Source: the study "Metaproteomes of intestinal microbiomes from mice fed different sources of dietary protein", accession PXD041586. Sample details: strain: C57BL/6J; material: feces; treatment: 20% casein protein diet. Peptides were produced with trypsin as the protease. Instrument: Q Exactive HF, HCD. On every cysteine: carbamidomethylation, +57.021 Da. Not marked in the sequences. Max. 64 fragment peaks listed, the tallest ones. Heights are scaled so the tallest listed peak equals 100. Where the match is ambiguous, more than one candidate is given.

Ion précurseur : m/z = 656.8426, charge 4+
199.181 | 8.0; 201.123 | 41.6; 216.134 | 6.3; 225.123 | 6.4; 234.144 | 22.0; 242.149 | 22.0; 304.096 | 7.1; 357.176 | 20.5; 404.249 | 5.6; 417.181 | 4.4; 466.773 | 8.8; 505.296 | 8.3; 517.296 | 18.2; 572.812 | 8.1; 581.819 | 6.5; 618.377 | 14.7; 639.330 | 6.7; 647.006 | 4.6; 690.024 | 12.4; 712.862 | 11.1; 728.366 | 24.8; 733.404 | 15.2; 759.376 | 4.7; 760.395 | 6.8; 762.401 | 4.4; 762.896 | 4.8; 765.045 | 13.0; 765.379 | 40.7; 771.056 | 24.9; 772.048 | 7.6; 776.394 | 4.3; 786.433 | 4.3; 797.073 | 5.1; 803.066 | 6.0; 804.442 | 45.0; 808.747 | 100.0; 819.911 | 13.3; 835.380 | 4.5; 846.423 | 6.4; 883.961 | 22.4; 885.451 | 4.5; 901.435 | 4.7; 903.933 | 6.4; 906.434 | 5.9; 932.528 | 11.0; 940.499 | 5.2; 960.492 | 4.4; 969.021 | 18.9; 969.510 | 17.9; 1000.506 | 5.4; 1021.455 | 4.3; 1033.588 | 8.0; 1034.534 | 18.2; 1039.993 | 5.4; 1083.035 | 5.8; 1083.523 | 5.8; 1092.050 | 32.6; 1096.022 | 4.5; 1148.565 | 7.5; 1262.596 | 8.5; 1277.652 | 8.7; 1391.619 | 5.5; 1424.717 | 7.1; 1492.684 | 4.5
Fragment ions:
m/z 201.123: b2
m/z 216.134: y2-H2O
m/z 234.144: y2
m/z 242.149: internal LQ
m/z 304.096: internal DMG
m/z 357.176: internal LQD
m/z 404.249: y4
m/z 417.181: internal DMGI
m/z 466.773: y9(2+)
m/z 505.296: y5
m/z 517.296: y10(2+)
m/z 572.812: y11-H2O(2+)
m/z 581.819: y11(2+)
m/z 618.377: y6
m/z 639.330: y12(2+)
m/z 690.024: y19(3+)
m/z 712.862: y13(2+)
m/z 728.366: y20(3+)
m/z 733.404: y7
m/z 762.401: y14(2+)
m/z 762.896: y14(2+) 13C
m/z 771.056: y21(3+)
m/z 786.433: y8-H2O
m/z 804.442: y8
m/z 808.747: y22(3+)
m/z 819.911: y15(2+)
m/z 883.961: y16(2+)
m/z 932.528: y9
m/z 940.499: y17(2+)
m/z 960.492: y18-NH3(2+)
m/z 969.021: y18(2+)
m/z 969.510: b9-NH3
m/z 1033.588: y10
m/z 1034.534: y19(2+)
m/z 1083.035: y20-H2O(2+)
m/z 1083.523: y20-NH3(2+)
m/z 1092.050: y20(2+)
m/z 1277.652: y12
m/z 1424.717: y13
Putative peptide: SILQDMGIKDVFDETKADLTGISK 99%
PTMs: none | Formula: C114H190N28O40S | Error: -0.1 ppm | Explained intensity: 77% | Bond coverage: 20 of 23 | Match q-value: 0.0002 | Protein match: Serpin B12 (Serpinb12, Q9D7P9) | Measured neutral mass: 2623.341 Da